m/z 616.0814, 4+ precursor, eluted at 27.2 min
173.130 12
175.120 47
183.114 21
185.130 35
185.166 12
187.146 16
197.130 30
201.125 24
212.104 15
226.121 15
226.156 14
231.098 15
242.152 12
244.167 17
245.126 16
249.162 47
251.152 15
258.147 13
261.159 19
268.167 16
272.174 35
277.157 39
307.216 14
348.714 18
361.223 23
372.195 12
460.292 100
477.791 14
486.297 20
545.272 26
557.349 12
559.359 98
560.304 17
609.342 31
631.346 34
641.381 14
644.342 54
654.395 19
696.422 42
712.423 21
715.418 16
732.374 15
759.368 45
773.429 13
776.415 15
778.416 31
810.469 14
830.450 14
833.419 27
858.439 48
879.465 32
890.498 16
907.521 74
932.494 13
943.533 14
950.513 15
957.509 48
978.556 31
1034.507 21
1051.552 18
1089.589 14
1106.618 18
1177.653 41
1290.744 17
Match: KPVTEFATC[Carbamidomethyl]HLAQAPNHVVVSR (confidence 99%)
Modifications: carbamidomethylation on C9 | Elemental formula: C108H173N33O31S | Calculated monoisotopic mass: 2460.2696 Da | Error: +10.9 ppm | Explained intensity: 38% | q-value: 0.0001 | Precursor neutral mass: 2460.296 Da
Peak annotations:
173.130 12 = ?
175.120 47 = y_1
183.114 21 = ?
185.130 35 = ?
185.166 12 = ?
187.146 16 = ?
197.130 30 = ?
201.125 24 = ?
212.104 15 = ?
226.121 15 = ?
226.156 14 = b_2
231.098 15 = ?
242.152 12 = ?
244.167 17 = ?
245.126 16 = y_2-NH3
249.162 47 = ?
251.152 15 = ?
258.147 13 = ?
261.159 19 = ?
268.167 16 = ?
272.174 35 = ?
277.157 39 = ?
307.216 14 = b_3-H2O
348.714 18 = y_6^2
361.223 23 = y_3
372.195 12 = ?
460.292 100 = y_4
477.791 14 = ?
486.297 20 = ?
545.272 26 = ?
557.349 12 = ?
559.359 98 = y_5
560.304 17 = ?
609.342 31 = ?
631.346 34 = ?
641.381 14 = ?
644.342 54 = ?
654.395 19 = ?
696.422 42 = y_6
712.423 21 = ?
715.418 16 = ?
732.374 15 = ?
759.368 45 = ?
773.429 13 = b_7
776.415 15 = ?
778.416 31 = ?
810.469 14 = y_7
830.450 14 = ?
833.419 27 = ?
858.439 48 = ?
879.465 32 = ?
890.498 16 = y_8-NH3
907.521 74 = y_8
932.494 13 = ?
943.533 14 = ?
950.513 15 = ?
957.509 48 = ?
978.556 31 = y_9
1034.507 21 = b_9
1051.552 18 = ?
1089.589 14 = y_10-NH3
1106.618 18 = y_10
1177.653 41 = y_11
1290.744 17 = y_12

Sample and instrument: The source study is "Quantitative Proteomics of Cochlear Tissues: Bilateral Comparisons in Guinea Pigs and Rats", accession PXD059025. Species listed for the study: Rattus norvegicus and Cavia porcellus. Recorded for this sample: run type: fraction series; material: cochlea (whole tissue); health: healthy; extract: SDS-PAGE in-gel trypsin digest; fraction: gel slice 4. The digesting enzyme was trypsin. The instrument in this experiment was Q Exactive; ions were fragmented by HCD.